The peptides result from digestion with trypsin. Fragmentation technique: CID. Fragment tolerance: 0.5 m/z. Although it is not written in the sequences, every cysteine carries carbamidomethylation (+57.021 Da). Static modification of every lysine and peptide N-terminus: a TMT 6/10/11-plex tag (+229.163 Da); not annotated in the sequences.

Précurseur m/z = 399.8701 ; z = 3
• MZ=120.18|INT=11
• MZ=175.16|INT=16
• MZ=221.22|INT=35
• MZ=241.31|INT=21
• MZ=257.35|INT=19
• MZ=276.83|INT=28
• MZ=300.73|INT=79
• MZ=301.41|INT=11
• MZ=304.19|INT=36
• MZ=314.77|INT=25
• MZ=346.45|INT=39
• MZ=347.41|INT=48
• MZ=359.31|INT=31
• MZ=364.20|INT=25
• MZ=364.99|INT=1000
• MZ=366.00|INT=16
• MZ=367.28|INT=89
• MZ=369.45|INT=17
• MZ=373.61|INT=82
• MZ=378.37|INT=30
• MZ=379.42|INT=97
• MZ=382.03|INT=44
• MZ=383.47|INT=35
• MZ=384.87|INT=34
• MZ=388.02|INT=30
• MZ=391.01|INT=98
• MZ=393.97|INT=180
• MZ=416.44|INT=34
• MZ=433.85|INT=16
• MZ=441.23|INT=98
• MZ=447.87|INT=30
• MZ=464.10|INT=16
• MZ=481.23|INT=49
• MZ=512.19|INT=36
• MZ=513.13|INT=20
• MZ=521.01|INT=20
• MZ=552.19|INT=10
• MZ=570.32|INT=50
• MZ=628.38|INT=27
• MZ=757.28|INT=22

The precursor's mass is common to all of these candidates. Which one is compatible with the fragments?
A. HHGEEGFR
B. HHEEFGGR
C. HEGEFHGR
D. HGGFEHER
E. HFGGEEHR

Option D: HGGFEHER.

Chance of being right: 99%
Peak annotations: 393.97 (prec-H2O(3+)) | 441.23 (y3) | 379.42 (b5(2+)) | 367.28 (b1) | 570.32 (y4) | 481.23 (b3) | 512.19 (b7(2+)) | 304.19 (y2) | 221.22 (y3(2+)) | 416.44 (y7(2+)) | 359.31 (y5(2+)) | 447.87 (b6(2+)) | 628.38 (b4) | 314.77 (b4(2+)) | 241.31 (b3(2+)) | 175.16 (y1)